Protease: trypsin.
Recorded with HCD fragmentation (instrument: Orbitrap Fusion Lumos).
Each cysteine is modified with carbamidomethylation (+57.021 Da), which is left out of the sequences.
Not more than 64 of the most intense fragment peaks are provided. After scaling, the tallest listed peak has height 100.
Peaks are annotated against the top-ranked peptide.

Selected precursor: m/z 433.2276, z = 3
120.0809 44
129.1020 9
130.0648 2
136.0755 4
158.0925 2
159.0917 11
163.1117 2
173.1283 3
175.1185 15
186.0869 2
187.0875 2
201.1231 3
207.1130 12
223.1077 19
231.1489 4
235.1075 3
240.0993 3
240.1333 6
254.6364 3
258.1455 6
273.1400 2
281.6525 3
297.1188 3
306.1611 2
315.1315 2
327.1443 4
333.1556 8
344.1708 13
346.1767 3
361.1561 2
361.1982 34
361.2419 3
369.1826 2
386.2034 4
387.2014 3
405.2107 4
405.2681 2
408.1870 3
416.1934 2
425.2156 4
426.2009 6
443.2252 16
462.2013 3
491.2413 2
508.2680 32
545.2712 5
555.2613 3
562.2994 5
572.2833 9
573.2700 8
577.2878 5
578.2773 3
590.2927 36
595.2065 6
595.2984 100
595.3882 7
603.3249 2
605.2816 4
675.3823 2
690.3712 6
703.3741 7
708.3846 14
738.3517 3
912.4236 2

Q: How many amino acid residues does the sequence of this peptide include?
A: Its length is 10 residues.

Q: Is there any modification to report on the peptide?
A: Nope.

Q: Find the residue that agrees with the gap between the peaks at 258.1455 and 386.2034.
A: The gap amounts to 128.0579; the matching residue is glutamine (Q) at residue mass 128.0586.

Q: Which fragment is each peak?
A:
- y1+ +R, 175.1185
- y2+ +W, 361.1982
- y3+ +F, 508.2680
- y3++, 254.6364
- y4+ +S, 595.2984
- y5+ +L, 708.3846
- b2+ +KE, 258.1455
- b3+ +Q, 386.2034
- b4+ +G, 443.2252
- b5+ +F, 590.2927
- b6+ +L, 703.3741
- y1-NH3+, 158.0925
- y2-NH3+, 344.1708
- y3-NH3+, 491.2413
- y4-H2O+, 577.2878
- y4-NH3+, 578.2773
- y5-H2O+, 690.3712
- y5-NH3++, 346.1767
- b2-H2O+, 240.1333
- b3-NH3+, 369.1826
- b4-H2O+, 425.2156
- b4-NH3+, 426.2009
- b5-H2O+, 572.2833
- b5-NH3+, 573.2700
- a5+, 562.2994
- a6+, 675.3823
- internal LS-CO, 173.1283
- internal QG, 186.0869
- internal LS, 201.1231
- internal SF-CO, 207.1130
- internal SF, 235.1075
- internal EQG-H2O, 297.1188
- internal EQG, 315.1315
- internal QGF, 333.1556
- internal GFLS, 405.2107
- internal EQGF, 462.2013
- imm F, 120.0809
- imm W, 159.0917

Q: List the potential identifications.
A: KEQGFLSFWR
Probability correct: 99%

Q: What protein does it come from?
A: ADP/ATP translocase 1 (Slc25a4, P48962), residues 63 to 72.

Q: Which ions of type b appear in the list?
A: b2, b3, b4, b5 and b6.

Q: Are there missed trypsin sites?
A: The peptide has 1, after K1.

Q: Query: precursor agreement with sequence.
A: The error is -0.4 ppm, given a calculated m/z of 433.2278.